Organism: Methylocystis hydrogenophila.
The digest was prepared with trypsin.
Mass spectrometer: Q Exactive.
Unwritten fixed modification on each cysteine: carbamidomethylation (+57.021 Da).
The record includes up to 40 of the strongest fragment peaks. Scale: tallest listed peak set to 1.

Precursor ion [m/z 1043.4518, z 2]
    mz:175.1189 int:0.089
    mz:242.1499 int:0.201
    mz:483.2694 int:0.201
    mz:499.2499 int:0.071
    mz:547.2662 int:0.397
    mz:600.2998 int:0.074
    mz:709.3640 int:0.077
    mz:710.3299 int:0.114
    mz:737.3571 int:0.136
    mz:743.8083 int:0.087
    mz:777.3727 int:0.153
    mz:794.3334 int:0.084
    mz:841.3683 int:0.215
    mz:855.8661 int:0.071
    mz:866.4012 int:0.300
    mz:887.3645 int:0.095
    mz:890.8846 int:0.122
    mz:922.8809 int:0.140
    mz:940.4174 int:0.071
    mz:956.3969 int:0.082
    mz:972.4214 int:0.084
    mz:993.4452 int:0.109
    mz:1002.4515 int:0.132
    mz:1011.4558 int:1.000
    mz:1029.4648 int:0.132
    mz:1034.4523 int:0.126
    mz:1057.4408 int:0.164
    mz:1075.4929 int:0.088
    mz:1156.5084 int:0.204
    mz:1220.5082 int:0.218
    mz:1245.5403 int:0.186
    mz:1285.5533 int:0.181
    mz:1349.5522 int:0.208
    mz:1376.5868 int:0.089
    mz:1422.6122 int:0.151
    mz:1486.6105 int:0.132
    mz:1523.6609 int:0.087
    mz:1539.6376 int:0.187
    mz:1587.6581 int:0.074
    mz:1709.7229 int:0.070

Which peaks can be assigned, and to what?
y1 (175.1189), b3 (242.1499), y5-CH4SO (483.2694), b6 (499.2499), y5 (547.2662), b7 (600.2998), a8 (709.3640), y6 (710.3299), b8 (737.3571), y12^2 (743.8083), y7-CH4SO (777.3727), y13^2 (794.3334), y7 (841.3683), b9 (866.4012), y15^2 (887.3645), y16-CH4SO^2 (890.8846), y16^2 (922.8809), y17-CH4SO^2 (940.4174), y8 (956.3969), y17^2 (972.4214), y9-CH4SO (993.4452), b10-H2O (1011.4558), b10 (1029.4648), precursor-H2O^2 (1034.4523), y9 (1057.4408), y10-CH4SO (1156.5084), y10 (1220.5082), b12 (1245.5403), y11-CH4SO (1285.5533), y11 (1349.5522), b13 (1376.5868), y12-CH4SO (1422.6122), y12 (1486.6105), y13-CH4SO (1523.6609), b14 (1539.6376), y13 (1587.6581), y15-CH4SO (1709.7229)

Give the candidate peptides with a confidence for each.
AAVAGETHEYTDMYPGM(ox)AR
Posterior probability: 0.98
Also possible: none close

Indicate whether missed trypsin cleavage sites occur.
Missed cleavages: none.

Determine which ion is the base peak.
m/z 1011.4558: b10-H2O, the first 10 residues (AAVAGETHEY), charge 1+ after loss of water.

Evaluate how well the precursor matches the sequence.
With a calculated m/z of 1043.4539, the error comes to -2.0 ppm.